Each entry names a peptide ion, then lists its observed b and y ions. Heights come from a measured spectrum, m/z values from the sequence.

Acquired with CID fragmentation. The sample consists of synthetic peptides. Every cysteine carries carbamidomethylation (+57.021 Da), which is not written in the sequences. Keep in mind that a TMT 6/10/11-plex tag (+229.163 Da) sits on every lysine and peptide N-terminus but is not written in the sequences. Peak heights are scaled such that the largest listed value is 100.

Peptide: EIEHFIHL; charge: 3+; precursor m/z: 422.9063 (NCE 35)
132.102 : 6 "y1"
269.161 : 12 "y2"
333.690 : 29 "y5++"
359.213 : 8 "b1"
369.703 : 100 "b4++"
382.245 : 10 "y3"
398.211 : 8 "y6++"
443.237 : 47 "b5++"
454.753 : 4 "y7++"
472.297 : 14 "b2"
499.779 : 39 "b6++"
529.313 : 26 "y4"
568.309 : 97 "b7++"
601.339 : 38 "b3"
666.372 : 9 "y5"
738.398 : 6 "b4"
885.467 : 3 "b5"
998.551 : 13 "b6"

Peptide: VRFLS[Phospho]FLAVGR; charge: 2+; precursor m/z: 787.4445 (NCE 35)
232.140 : 11 "y2"
258.169 : 1 "y5++"
329.239 : 3 "b1"
331.209 : 17 "y3"
331.703 : 4 "y6++"
402.246 : 38 "y4"
485.340 : 22 "b2"
515.330 : 21 "y5"
530.283 : 26 "b6++"
545.278 : 3 "y9++"
586.825 : 8 "b7++"
622.344 : 10 "b8++"
623.329 : 16 "y10++"
632.408 : 36 "b3"
662.398 : 100 "y6"
671.878 : 6 "b9++"
700.389 : 7 "b10++"
745.492 : 39 "b4"
829.397 : 19 "y7"
912.491 : 3 "b5"
942.481 : 4 "y8"
1059.559 : 12 "b6"
1089.549 : 15 "y9"
1172.643 : 42 "b7"
1243.680 : 23 "b8"
1245.650 : 22 "y10"
1342.749 : 37 "b9"
1399.770 : 20 "b10"

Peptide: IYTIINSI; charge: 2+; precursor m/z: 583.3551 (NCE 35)
219.134 : 21 "y2"
333.177 : 29 "y3"
343.254 : 4 "b1"
446.261 : 21 "y4"
506.318 : 50 "b2"
559.345 : 33 "y5"
607.365 : 8 "b3"
720.449 : 67 "b4"
823.456 : 4 "y7"
833.533 : 100 "b5"
947.576 : 63 "b6"
1034.608 : 4 "b7"

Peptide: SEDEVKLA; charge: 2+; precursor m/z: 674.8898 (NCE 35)
317.202 : 5 "b1"
446.245 : 13 "b2"
560.397 : 26 "y3"
561.272 : 91 "b3"
573.824 : 100 "b6++"
630.366 : 76 "b7++"
659.465 : 24 "y4"
690.314 : 22 "b4"
788.508 : 77 "y5"
789.383 : 24 "b5"
903.535 : 20 "y6"
1032.578 : 9 "y7"

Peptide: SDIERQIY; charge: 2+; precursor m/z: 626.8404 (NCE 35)
295.165 : 1 "y2"
415.732 : 15 "b5++"
423.224 : 2 "y3"
432.229 : 9 "b2"
479.761 : 16 "b6++"
536.303 : 32 "b7++"
545.313 : 100 "b3"
579.325 : 9 "y4"
674.356 : 11 "b4"
708.367 : 49 "y5"
821.452 : 8 "y6"
830.457 : 3 "b5"
936.479 : 1 "y7"

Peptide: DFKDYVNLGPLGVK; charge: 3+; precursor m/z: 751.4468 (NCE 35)
345.197 : 7 "b1"
371.755 : 8 "y5++"
376.276 : 27 "y1"
400.266 : 3 "y6++"
425.265 : 2 "b3++"
456.808 : 6 "y7++"
475.344 : 13 "y2"
482.779 : 80 "b4++"
492.266 : 2 "b2"
513.829 : 2 "y8++"
532.366 : 39 "y3"
563.363 : 4 "y9++"
564.310 : 21 "b5++"
613.845 : 34 "b6++"
644.895 : 2 "y10++"
645.450 : 10 "y4"
670.866 : 100 "b7++"
702.408 : 10 "y11++"
727.408 : 86 "b8++"
755.919 : 12 "b9++"
799.524 : 54 "y6"
804.445 : 12 "b10++"
849.523 : 3 "b3"
860.987 : 30 "b11++"
889.498 : 13 "b12++"
912.608 : 11 "y7"
939.032 : 12 "b13++"
954.572 : 22 "y13++"
964.550 : 3 "b4"
1026.651 : 11 "y8"
1125.719 : 8 "y9"
1127.614 : 3 "b5"
1226.682 : 6 "b6"
1288.783 : 16 "y10"
1340.725 : 4 "b7"
1453.809 : 3 "b8"
1510.831 : 6 "b9"

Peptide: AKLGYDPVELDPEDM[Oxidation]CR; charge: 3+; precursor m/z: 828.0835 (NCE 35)
329.736 : 1 "b2++"
386.278 : 1 "b3++"
414.789 : 3 "b4++"
482.185 : 7 "y3"
496.321 : 3 "b5++"
553.834 : 100 "b6++"
597.212 : 3 "y4"
602.361 : 3 "b7++"
651.895 : 5 "b8++"
658.465 : 1 "b2"
716.416 : 9 "b9++"
771.549 : 1 "b3"
772.958 : 9 "b10++"
830.472 : 2 "b11++"
912.893 : 1 "y15++"
938.334 : 3 "y7"
943.519 : 3 "b13++"
991.634 : 2 "b5"
1001.033 : 8 "b14++"
1051.418 : 3 "y8"
1106.661 : 9 "b6"
1180.461 : 2 "y9"
1279.529 : 2 "y10"
1376.582 : 22 "y11"

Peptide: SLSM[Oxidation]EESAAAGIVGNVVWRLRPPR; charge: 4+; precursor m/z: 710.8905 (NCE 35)
430.286 : 11 "b2"
517.318 : 11 "b3"
564.006 : 11 "y15+++"
646.889 : 11 "y10++"
664.354 : 22 "b4"
675.399 : 44 "y11++"
683.389 : 22 "y19+++"
724.933 : 39 "y12++"
726.403 : 6 "y20+++"
781.476 : 22 "y13++"
793.396 : 17 "b5"
794.511 : 6 "y6"
804.425 : 11 "y22+++"
809.986 : 100 "y14++"
824.779 : 11 "b21+++"
845.505 : 39 "y15++"
881.023 : 28 "y16++"
916.542 : 17 "y17++"
922.439 : 11 "b6"
960.058 : 17 "y18++"